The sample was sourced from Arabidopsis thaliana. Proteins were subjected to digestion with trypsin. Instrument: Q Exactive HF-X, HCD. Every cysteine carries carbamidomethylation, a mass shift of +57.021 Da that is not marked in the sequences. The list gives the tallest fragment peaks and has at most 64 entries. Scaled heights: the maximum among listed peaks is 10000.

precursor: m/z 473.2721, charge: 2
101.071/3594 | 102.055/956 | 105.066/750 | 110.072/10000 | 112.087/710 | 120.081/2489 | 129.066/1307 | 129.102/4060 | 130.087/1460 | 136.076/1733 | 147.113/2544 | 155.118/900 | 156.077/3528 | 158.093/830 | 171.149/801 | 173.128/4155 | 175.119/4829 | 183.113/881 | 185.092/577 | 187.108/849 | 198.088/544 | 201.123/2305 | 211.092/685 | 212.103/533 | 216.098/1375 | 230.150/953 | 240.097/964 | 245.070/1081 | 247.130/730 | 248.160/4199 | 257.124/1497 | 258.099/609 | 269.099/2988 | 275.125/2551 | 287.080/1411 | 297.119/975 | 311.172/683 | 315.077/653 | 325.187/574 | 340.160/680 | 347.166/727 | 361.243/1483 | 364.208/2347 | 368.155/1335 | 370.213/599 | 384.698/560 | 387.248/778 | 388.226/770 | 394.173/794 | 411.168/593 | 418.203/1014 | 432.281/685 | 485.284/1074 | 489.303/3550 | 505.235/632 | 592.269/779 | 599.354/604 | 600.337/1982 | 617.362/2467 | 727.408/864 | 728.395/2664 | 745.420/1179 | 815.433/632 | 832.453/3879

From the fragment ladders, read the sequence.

The precursor, m/z 473.2721 with charge state 2+, has neutral mass 944.530 Da.

y ladder as read from the C-terminus, with water plus a proton (19.018) as the base:
y1 147.113: +128.095 = K
y2 248.160: +101.047 = T
y3 361.243: +113.083 = L/I
y4 432.281: +71.038 = A
y5 489.303: +57.022 = G
y6 617.362: +128.059 = Q
y7 745.420: +128.058 = Q
y8 832.453: +87.033 = S
Remainder from the last y ion to MH+: 113.08 = L/I

The match is LSQQGAITK (calculated mass 944.529 Da). Telling L from I takes more than these masses.

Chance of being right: 99%
Fragment ions: 101.071: immonium Q | 129.102: y1-H2O | 130.087: y1-NH3 | 147.113: y1 | 173.128: a2 | 183.113: b2-H2O | 201.123: b2 | 230.150: y2-H2O | 248.160: y2 | 257.124: internal QGA | 311.172: b3-H2O | 361.243: y3 | 364.208: y7-H2O++ | 432.281: y4 | 489.303: y5 | 599.354: y6-H2O | 600.337: y6-NH3 | 617.362: y6 | 727.408: y7-H2O | 728.395: y7-NH3 | 745.420: y7 | 815.433: y8-NH3 | 832.453: y8